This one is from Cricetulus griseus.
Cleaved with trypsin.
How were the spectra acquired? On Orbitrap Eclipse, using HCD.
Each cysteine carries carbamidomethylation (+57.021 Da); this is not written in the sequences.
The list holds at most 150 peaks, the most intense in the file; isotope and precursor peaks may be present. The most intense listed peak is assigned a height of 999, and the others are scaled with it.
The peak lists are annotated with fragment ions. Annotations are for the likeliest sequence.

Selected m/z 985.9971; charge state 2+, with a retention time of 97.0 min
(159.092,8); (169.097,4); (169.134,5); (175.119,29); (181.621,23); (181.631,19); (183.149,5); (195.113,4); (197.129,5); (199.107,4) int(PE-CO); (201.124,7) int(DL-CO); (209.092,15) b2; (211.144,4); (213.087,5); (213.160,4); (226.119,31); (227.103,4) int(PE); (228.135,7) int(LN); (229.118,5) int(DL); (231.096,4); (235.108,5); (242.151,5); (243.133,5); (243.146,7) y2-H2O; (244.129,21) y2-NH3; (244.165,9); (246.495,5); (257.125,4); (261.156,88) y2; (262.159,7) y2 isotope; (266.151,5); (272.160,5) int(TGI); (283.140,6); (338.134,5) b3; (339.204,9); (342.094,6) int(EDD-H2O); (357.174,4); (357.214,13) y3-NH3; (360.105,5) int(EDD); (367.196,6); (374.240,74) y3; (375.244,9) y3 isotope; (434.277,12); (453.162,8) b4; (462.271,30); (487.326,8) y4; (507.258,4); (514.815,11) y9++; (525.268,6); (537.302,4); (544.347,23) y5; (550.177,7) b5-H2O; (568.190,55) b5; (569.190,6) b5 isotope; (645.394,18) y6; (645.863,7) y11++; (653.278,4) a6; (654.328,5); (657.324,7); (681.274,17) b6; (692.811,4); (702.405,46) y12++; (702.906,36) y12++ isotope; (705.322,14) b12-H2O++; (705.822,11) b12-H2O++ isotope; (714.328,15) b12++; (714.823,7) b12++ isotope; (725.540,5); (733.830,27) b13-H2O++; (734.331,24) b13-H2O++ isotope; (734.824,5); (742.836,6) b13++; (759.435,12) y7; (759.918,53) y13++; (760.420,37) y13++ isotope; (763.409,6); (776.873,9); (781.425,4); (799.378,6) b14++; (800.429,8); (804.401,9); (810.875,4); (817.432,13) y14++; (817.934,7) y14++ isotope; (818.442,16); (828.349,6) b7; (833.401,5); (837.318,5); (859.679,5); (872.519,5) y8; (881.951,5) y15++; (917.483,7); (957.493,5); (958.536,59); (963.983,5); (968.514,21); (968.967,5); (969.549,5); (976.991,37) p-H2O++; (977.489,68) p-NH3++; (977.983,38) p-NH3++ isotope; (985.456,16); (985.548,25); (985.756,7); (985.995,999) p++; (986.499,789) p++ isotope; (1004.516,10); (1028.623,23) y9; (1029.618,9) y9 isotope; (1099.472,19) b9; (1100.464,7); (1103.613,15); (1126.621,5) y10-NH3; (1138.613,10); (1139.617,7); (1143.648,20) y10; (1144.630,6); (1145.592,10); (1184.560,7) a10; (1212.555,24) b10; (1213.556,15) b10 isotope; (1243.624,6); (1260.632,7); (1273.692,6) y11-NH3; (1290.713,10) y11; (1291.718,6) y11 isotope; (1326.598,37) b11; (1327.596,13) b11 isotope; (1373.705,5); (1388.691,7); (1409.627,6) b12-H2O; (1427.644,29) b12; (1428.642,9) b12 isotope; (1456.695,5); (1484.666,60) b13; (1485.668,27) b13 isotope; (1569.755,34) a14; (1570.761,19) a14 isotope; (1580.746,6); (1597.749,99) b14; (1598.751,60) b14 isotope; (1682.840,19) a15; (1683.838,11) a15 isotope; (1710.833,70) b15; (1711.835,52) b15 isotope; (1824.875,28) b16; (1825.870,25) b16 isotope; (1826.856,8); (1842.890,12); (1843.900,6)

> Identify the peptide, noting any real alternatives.
(pyro)-QPEDDLFDRLNTGILNK
How sure: 0.99

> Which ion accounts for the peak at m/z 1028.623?
Assignment for m/z 1028.623: y9, i.e. the last 9 residues (RLNTGILNK), charge 1+.

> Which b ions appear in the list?
b2, b3, b4, b5, b6, b7, b9, b10, b11, b12, b13, b14, b15 and b16.

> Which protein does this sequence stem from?
DNA topoisomerase 1 (TOP1, Q07050), residues 561 to 577; number of other genes with the same peptide: 3.

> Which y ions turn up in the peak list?
y2, y3, y4, y5, y6, y7, y8, y9, y10, y11, y12, y13, y14 and y15.